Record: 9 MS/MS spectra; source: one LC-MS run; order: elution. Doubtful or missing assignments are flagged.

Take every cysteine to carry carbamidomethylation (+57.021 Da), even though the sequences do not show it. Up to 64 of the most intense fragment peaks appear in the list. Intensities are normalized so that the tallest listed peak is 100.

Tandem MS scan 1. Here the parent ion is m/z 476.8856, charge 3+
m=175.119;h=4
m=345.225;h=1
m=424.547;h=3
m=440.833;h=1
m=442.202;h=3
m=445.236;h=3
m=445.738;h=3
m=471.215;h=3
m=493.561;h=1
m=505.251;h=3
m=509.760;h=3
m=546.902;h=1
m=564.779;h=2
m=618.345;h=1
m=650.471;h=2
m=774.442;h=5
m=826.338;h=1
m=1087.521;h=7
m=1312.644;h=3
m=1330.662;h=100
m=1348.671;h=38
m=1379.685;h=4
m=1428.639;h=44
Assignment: S[Phospho]RSEDRLCGLR
Probability: 50%
Also possible: SRS[Phospho]EDRLCGLR, 35%
Too few site-determining ions to place the modification firmly.
Peak assignments (first sequence): y1 175.12; y3 345.23; b4-H3PO4 442.20; y7²⁺ 445.24; precursor-NH3³⁺ 471.22; y4 505.25; y8²⁺ 509.76; y5 618.35; y6 774.44; y9-H2O 1087.52; precursor 1428.64

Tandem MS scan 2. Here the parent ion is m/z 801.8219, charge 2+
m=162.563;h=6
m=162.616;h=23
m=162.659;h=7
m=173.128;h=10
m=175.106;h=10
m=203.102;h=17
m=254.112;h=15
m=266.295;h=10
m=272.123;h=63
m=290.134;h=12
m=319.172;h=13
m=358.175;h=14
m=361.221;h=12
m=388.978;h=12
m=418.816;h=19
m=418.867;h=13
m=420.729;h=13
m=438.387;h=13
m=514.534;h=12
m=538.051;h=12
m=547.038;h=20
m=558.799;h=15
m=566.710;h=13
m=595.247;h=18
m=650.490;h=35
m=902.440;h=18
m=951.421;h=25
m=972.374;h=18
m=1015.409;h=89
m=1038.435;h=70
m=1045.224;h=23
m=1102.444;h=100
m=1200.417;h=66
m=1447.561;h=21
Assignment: TTSLSST[Phospho]YSM[Oxidation]EGSR
Probability: 40%
Also possible: TTSLSSTYS[Phospho]M[Oxidation]EGSR, 30%; TTSLSS[Phospho]TYSM[Oxidation]EGSR, 15%
Too few site-determining ions to place the modification firmly.
Peak assignments (first sequence): a2 175.11; b2 203.10; b3-H2O 272.12; b3 290.13; y3 319.17; y5 595.25; y9-H3PO4 1015.41; y10-H3PO4 1102.44; y10 1200.42

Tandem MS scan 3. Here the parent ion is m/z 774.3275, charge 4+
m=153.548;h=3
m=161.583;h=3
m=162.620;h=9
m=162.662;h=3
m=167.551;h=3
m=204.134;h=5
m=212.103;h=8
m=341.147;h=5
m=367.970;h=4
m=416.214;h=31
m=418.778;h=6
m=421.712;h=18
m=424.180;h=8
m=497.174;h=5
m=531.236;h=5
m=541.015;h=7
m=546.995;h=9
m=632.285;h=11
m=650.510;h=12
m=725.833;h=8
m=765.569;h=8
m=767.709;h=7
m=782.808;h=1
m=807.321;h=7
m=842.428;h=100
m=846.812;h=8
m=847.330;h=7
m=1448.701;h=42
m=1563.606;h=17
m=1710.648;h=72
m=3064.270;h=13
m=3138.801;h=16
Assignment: TEEGHT[Phospho]PNHEGGGPTEPNETTPLTDPDGK
Probability: 25%
Also possible: T[Phospho]EEGHTPNHEGGGPTEPNETTPLTDPDGK, 15%; TEEGHTPNHEGGGPTEPNETT[Phospho]PLTDPDGK, 5%; TEEGHTPNHEGGGPT[Phospho]EPNETTPLTDPDGK, 5%
Too few site-determining ions to place the modification firmly.
Peak assignments (first sequence): y2 204.13; PN internal 212.10; EPN internal 341.15; y4 416.21; y8²⁺ 421.71; y5 531.24; y6 632.29; y8 842.43; b16-H2O²⁺ 846.81; b15-H2O 1563.61; b16 1710.65

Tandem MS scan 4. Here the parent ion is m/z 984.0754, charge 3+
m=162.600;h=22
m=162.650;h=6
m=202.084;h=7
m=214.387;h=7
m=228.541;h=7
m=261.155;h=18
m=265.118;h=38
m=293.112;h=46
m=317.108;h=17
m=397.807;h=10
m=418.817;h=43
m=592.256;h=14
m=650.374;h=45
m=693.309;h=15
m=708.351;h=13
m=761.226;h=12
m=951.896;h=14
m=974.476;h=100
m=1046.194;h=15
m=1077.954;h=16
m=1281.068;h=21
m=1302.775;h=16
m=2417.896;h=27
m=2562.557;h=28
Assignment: EYISNDAAQSDDDEKS[Phospho]QPALTDTDGGK
Probability: 25%
Also possible: EYISNDAAQS[Phospho]DDDEKSQPALTDTDGGK, 20%; EYIS[Phospho]NDAAQSDDDEKSQPALTDTDGGK, 15%
Too few site-determining ions to place the modification firmly.
Peak assignments (first sequence): SN internal 202.08; y3 261.16; a2 265.12; b2 293.11; SND internal 317.11; y6 592.26; y7 693.31; y10 974.48

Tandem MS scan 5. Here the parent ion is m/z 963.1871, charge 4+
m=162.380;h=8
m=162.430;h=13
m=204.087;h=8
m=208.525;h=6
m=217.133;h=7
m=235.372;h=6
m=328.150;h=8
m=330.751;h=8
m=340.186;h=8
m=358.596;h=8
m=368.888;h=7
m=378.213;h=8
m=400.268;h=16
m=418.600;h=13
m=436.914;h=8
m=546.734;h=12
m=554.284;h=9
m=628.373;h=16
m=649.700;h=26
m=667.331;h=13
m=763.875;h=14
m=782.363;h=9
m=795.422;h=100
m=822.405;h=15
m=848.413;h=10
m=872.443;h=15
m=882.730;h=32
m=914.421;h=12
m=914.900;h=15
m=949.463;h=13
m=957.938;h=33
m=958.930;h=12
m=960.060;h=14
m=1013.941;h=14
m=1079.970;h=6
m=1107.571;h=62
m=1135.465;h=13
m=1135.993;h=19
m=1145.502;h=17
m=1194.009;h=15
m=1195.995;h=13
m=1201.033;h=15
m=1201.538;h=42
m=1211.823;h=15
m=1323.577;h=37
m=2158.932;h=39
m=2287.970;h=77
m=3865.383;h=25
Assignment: KPETPLEPTNPFLEDESGEDNVS[Phospho]EKDEDLDRPK
Probability: 90%
PTMs: phosphorylation on S23; Formula: C160H250N41O67P; Intensity explained: 59%
Peak assignments: PET internal 328.15; PLE internal 340.19; y3 400.27; b10²⁺ 554.28; y5 628.37; b12-H2O²⁺ 667.33; y13-H3PO4²⁺ 763.88; b7 795.42; y7 872.44; y16-H3PO4²⁺ 914.42; y17-H3PO4²⁺ 957.94; precursor-NH3⁴⁺ 958.93; y19-H3PO4²⁺ 1079.97; b10 1107.57; y21-H3PO4²⁺ 1201.03; y21-H3PO4²⁺ M+1 1201.54; y22²⁺ 1323.58; y19-H3PO4 2158.93; y20-H3PO4 2287.97

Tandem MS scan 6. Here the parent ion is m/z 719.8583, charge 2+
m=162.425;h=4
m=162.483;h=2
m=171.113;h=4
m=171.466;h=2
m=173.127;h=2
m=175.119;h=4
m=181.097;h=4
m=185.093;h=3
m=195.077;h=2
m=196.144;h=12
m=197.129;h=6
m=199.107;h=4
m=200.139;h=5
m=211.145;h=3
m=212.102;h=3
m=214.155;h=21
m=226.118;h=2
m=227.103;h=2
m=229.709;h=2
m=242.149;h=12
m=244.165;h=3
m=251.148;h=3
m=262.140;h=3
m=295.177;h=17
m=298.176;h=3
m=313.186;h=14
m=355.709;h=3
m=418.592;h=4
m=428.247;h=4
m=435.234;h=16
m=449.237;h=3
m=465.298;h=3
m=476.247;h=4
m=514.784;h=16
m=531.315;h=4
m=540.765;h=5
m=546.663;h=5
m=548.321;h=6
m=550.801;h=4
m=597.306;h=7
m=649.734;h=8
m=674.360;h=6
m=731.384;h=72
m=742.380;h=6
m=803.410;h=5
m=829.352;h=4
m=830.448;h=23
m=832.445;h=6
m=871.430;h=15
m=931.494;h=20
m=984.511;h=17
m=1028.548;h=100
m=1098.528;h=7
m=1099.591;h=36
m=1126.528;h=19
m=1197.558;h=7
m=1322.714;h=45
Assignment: QIAPTVGGS[Phospho]LPYR
Probability: 99%
PTMs: phosphorylation on S9; Formula: C61H100N17O21P; Intensity explained: 66%
Peak assignments: PT-CO internal 171.11; y1 175.12; PT-H2O internal 181.10; PT internal 199.11; LP internal 211.15; a2 214.16; b2 242.15; b3-H2O 295.18; PTV internal 298.18; b3 313.19; y3 435.23; y10-H3PO4²⁺ 514.78; y4 548.32; y6-H3PO4 674.36; y7-H3PO4 731.38; y7 829.35; y8-H3PO4 830.45; y9-H3PO4 931.49; y10-H3PO4 1028.55; y11-H3PO4 1099.59; y10 1126.53; y11 1197.56

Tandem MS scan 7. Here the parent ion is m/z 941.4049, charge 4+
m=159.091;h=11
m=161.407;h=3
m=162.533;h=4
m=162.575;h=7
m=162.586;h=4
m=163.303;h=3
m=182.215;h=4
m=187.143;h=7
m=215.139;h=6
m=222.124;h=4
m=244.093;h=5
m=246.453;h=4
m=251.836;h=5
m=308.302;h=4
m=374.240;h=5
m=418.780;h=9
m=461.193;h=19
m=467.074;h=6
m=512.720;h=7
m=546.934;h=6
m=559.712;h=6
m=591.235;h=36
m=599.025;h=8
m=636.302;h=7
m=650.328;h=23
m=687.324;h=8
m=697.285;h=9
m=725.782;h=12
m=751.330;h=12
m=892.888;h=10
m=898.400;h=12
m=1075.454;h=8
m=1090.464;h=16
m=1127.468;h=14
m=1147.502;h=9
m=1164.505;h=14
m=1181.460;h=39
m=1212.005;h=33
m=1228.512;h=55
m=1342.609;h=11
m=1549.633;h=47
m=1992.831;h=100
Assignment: DRDHGGPEGMEPDGVIESNWNEITDNFDDM[Oxidation]NLK
Probability: 90%
PTMs: oxidation on M30; Formula: C156H232N44O61S2; Intensity explained: 66%
Peak assignments: W immonium 159.09; IT-CO internal 187.14; IT internal 215.14; NE internal 244.09; y3 374.24; b9²⁺ 461.19; b11²⁺ 591.24; y5 636.30; b14²⁺ 725.78; y6 751.33; y7 898.40; y9 1127.47; y31³⁺ 1164.51; b11 1181.46; y10 1228.51; b15 1549.63; b19 1992.83

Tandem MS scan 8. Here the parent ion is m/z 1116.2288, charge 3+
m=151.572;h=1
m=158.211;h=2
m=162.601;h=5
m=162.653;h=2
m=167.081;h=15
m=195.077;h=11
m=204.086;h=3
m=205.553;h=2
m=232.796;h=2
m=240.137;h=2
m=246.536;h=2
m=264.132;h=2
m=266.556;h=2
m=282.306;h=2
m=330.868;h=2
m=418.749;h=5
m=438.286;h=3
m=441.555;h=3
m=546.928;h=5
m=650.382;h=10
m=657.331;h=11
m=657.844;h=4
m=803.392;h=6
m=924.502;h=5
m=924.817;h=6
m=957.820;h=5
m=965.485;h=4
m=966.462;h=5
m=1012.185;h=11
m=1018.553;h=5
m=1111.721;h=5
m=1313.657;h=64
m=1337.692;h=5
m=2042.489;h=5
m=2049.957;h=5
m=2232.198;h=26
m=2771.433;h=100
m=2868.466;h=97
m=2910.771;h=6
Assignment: TLPS[Phospho]PPPDETPVPIVTQAIPHIYTSPGASQR
Probability: 70%
Also possible: T[Phospho]LPSPPPDETPVPIVTQAIPHIYTSPGASQR, 20%
Too few site-determining ions to place the modification firmly.
Peak assignments (first sequence): y12²⁺ 657.33; y8 803.39; y9 966.46; y19²⁺ 1018.55; y12 1313.66; y25²⁺ 1337.69; y21 2232.20; y26 2771.43; y27 2868.47

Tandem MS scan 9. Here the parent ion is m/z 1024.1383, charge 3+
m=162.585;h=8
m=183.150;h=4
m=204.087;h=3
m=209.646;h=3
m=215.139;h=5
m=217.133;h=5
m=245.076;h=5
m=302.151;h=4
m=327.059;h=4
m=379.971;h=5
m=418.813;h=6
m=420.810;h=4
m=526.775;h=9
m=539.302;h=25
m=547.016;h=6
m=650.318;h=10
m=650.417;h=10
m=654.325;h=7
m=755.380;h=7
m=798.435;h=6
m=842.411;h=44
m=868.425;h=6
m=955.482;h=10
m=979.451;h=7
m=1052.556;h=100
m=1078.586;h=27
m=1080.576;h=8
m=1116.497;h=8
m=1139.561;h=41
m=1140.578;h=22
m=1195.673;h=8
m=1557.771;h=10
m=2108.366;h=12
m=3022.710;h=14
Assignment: ET[Phospho]PFGFGSGTGLETLDELSPISTDGGLHR
Probability: 45%
Also possible: ETPFGFGS[Phospho]GTGLETLDELSPISTDGGLHR, 20%; ETPFGFGSGTGLET[Phospho]LDELSPISTDGGLHR, 10%; ETPFGFGSGT[Phospho]GLETLDELSPISTDGGLHR, 10%
Too few site-determining ions to place the modification firmly.
Peak assignments (first sequence): TL internal 215.14; DE internal 245.08; PFG internal 302.15; y10²⁺ 526.78; y5 539.30; y6 654.33; y7 755.38; y8 842.41; y9 955.48; y10 1052.56; y11 1139.56

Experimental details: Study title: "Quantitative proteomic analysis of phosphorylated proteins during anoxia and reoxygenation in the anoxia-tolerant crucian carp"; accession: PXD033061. The sample material stems from Carassius carassius. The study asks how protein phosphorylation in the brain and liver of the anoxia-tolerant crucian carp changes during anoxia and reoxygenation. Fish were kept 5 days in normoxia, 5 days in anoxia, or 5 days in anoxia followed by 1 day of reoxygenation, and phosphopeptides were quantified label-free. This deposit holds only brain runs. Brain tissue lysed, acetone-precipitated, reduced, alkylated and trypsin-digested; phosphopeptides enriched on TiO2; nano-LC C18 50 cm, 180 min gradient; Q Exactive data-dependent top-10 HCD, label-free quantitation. Conditions of this sample: material: brain; extract: phosphopeptides (TiO2 enrichment). Protein digestion was performed with trypsin. These spectra were measured on Q Exactive.